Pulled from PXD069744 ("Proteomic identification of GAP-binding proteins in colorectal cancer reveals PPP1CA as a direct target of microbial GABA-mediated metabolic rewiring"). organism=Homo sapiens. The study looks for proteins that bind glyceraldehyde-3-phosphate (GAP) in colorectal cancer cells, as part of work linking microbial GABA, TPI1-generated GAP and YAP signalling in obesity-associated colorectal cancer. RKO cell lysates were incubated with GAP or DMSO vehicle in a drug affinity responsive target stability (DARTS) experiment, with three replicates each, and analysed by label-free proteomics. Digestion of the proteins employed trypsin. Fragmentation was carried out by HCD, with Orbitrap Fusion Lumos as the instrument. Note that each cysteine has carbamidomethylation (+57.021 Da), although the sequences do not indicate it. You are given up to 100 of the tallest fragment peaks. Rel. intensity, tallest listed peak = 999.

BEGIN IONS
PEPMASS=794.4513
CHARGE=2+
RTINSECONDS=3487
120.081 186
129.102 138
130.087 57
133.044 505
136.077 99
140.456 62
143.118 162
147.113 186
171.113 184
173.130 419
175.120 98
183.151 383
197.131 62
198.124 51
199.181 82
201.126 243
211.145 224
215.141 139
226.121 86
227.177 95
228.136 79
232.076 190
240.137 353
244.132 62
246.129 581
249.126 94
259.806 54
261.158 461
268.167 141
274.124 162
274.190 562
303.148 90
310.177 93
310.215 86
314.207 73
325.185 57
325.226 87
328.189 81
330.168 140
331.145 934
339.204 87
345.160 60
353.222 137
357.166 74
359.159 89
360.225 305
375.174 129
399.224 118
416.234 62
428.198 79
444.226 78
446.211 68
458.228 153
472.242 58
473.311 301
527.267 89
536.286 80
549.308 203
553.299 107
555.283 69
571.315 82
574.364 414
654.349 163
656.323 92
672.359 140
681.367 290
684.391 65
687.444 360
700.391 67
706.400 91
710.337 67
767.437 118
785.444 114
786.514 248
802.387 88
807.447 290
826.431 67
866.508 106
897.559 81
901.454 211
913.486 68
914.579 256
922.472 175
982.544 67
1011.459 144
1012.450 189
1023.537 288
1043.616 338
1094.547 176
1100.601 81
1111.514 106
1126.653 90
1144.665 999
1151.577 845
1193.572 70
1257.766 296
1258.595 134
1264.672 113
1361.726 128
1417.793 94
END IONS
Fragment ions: {"147.113": "y1 +K", "261.158": "y2 +N", "360.225": "y3 +V", "473.311": "y4 +L", "574.364": "y5 +T", "687.444": "y6 +L", "786.514": "y7 +V", "914.579": "y8 +Q", "1043.616": "y9 +E", "1144.665": "y10 +T", "1257.766": "y11 +I", "1417.793": "y12 +C", "171.113": "b2 +VA", "331.145": "b3 +C", "444.226": "b4 +I", "802.387": "b7 +TEQ", "901.454": "b8 +V", "129.102": "y1-H2O", "130.087": "y1-NH3", "244.132": "y2-NH3", "897.559": "y8-NH3", "1126.653": "y10-H2O", "700.391": "y12-H2O^2+", "527.267": "b5-H2O", "656.323": "b6-H2O", "143.118": "a2", "303.148": "a3", "416.234": "a4", "785.444": "precursor-H2O^2+", "314.207": "internal VLT", "345.160": "internal ACI", "359.159": "internal TEQ", "375.174": "internal CIT", "446.211": "internal ACIT", "458.228": "internal TEQV", "472.242": "internal ITEQ", "133.044": "immonium C(cam)"}
Top candidate: VACITEQVLTLVNK - firm, 99%
Modified residues: only the fixed ones; Formula: C69H122N18O22S; Calculated monoisotopic mass: 1586.8702 Da; Mass error: +11.2 ppm; Matched intensity: 44%; Cleavages seen: 12 of 13; Taxon: Homo sapiens; Neutral mass: 1586.888 Da; Stretches of unproven order: V1-A2